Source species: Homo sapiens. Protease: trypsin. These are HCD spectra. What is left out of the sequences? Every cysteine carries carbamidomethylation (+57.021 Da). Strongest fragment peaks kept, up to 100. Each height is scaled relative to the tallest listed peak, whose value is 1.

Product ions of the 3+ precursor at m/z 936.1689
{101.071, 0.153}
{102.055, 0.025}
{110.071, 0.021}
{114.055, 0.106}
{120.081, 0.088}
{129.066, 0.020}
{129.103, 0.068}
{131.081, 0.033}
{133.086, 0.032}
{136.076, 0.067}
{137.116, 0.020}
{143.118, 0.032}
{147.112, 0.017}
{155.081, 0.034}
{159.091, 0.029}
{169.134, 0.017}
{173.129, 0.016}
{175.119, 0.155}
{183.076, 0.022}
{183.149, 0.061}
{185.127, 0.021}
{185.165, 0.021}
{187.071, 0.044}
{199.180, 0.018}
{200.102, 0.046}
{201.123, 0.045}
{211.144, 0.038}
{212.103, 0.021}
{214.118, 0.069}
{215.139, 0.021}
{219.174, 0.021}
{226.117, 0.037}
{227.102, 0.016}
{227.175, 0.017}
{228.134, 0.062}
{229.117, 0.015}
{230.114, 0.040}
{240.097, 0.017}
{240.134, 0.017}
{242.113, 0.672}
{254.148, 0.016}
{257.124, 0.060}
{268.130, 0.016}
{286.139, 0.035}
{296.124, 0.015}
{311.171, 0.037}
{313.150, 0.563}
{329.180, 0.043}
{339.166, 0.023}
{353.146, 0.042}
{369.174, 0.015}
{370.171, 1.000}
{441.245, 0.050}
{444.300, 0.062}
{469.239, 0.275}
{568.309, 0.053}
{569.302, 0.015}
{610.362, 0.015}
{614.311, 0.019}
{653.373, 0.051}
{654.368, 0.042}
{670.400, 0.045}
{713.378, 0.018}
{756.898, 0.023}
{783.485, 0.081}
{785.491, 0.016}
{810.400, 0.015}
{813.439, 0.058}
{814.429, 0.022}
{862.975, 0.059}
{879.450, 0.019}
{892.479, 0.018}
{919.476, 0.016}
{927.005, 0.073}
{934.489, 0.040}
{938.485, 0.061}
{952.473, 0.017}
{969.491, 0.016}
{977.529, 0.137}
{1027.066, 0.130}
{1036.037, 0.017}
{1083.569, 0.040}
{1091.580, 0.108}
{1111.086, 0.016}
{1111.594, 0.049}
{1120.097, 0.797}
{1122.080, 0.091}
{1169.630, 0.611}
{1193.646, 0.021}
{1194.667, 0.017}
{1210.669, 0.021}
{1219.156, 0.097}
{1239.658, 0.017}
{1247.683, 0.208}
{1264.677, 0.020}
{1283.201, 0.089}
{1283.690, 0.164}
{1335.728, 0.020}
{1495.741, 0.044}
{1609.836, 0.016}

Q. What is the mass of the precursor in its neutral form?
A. Take the m/z, subtract 1.00728, multiply what remains by 3, and you get 2805.485 Da.

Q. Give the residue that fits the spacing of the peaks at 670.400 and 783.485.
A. Here the gap is 113.085, a match for leucine or isoleucine (L/I) with its residue mass of 113.084.

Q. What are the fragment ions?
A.
175.119: y1 +R
444.300: y3 +LR
670.400: y5 +PE
783.485: y6 +L
756.898: y14++
813.439: y15++ +L
862.975: y16++ +V
927.005: y17++ +Q
977.529: y18++ +T
1027.066: y19++ +V
1091.580: y20++ +E
1120.097: y21++ +G
1169.630: y22++ +V
1219.156: y23++ +V
1247.683: y24++ +G
1283.201: y25++ +A
114.055: b1 +(+42.01)-A
242.113: b2 +Q
313.150: b3 +A
370.171: b4 +G
469.239: b5 +V
568.309: b6 +V
653.373: y5-NH3
1193.646: y11-NH3
1335.728: y13-NH3
1111.086: y21-H2O++
1111.594: y21-NH3++
296.124: b3-NH3
353.146: b4-NH3
214.118: a2
441.245: a5
129.066: int(AG)
173.129: int(VT-CO)
183.149: int(LP-CO)
185.127: int(AL)
187.071: int(GE)
200.102: int(QA)
201.123: int(VT)
211.144: int(LP)
212.103: int(TQ-H2O)
227.102: int(PE)
228.134: int(QV)
229.117: int(EV)
230.114: int(TQ)
257.124: int(QAG)
268.130: int(VGE-H2O)
286.139: int(VGE)
311.171: int(VTQ-H2O)
329.180: int(VTQ)
101.071: immonium Q
102.055: immonium E

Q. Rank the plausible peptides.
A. (+42.01)-AQAGVVGEVTQVLCAAGGALELPELRR
Confidence: 99%

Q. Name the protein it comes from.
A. Protein mono-ADP-ribosyltransferase PARP12 (PARP12, Q9H0J9), residues 2 to 28.